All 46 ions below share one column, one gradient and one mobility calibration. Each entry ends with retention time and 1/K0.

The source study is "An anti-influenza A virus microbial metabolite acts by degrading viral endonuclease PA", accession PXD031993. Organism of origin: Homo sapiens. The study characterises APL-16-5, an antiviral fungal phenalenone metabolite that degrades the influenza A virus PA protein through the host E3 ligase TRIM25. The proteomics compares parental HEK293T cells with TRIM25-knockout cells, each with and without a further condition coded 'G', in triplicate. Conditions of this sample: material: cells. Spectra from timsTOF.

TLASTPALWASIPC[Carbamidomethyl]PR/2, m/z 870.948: 70.0 min, 1/K0 1.116
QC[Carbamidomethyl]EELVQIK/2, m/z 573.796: 29.6 min, 1/K0 0.947
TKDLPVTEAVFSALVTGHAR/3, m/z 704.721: 69.9 min, 1/K0 0.999
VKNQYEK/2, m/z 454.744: 3.8 min, 1/K0 0.800
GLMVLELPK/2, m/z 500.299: 64.4 min, 1/K0 0.870
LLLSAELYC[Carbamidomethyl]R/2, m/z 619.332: 55.2 min, 1/K0 0.953
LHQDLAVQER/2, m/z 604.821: 12.0 min, 1/K0 0.929
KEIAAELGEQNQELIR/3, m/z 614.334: 36.9 min, 1/K0 0.847
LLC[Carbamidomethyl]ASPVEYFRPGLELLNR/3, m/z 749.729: 78.6 min, 1/K0 0.956
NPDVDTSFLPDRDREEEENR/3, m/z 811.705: 31.8 min, 1/K0 0.977
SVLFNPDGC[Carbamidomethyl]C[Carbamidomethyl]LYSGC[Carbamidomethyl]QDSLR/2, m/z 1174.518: 59.2 min, 1/K0 1.238
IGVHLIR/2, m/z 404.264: 25.0 min, 1/K0 0.822
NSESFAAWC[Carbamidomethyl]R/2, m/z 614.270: 35.5 min, 1/K0 0.915
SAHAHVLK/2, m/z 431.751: 3.8 min, 1/K0 0.805
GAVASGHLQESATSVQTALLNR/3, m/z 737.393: 44.2 min, 1/K0 1.031
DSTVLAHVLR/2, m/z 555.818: 39.8 min, 1/K0 0.929
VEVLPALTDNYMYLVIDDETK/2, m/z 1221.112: 86.8 min, 1/K0 1.326
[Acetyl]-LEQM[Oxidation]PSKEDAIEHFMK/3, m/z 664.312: 30.6 min, 1/K0 0.932
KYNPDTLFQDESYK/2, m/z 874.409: 38.3 min, 1/K0 1.090
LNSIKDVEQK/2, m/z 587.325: 11.8 min, 1/K0 0.940
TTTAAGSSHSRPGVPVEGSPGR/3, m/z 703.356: 10.2 min, 1/K0 0.922
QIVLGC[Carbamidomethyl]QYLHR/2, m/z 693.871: 36.7 min, 1/K0 1.017
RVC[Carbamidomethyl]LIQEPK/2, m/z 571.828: 19.5 min, 1/K0 0.937
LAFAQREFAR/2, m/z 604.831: 48.3 min, 1/K0 0.930
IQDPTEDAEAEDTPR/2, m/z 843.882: 20.3 min, 1/K0 1.063
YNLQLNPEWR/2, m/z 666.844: 52.8 min, 1/K0 0.961
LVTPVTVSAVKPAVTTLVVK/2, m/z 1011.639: 62.4 min, 1/K0 1.252
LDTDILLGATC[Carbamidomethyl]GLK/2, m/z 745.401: 67.5 min, 1/K0 1.067
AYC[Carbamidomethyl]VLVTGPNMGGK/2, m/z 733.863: 43.3 min, 1/K0 1.012
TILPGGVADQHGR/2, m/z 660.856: 22.2 min, 1/K0 0.999
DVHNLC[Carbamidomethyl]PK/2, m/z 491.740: 9.6 min, 1/K0 0.850
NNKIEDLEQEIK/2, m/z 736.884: 37.9 min, 1/K0 1.042
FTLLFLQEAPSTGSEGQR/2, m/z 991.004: 77.8 min, 1/K0 1.159
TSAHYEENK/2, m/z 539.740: 5.3 min, 1/K0 0.867
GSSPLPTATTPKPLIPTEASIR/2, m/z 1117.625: 52.8 min, 1/K0 1.297
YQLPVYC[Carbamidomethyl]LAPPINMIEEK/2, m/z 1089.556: 82.4 min, 1/K0 1.259
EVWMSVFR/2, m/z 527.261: 63.0 min, 1/K0 0.829
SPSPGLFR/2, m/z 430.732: 28.3 min, 1/K0 0.772
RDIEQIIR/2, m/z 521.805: 24.5 min, 1/K0 0.887
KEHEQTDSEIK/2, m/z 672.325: 6.3 min, 1/K0 0.940
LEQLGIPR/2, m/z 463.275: 35.2 min, 1/K0 0.815
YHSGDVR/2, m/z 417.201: 5.8 min, 1/K0 0.785
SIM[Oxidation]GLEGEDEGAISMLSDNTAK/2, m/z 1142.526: 60.2 min, 1/K0 1.255
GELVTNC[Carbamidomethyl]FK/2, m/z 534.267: 28.5 min, 1/K0 0.879
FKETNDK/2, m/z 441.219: 3.3 min, 1/K0 0.786
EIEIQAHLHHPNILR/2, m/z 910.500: 32.7 min, 1/K0 1.179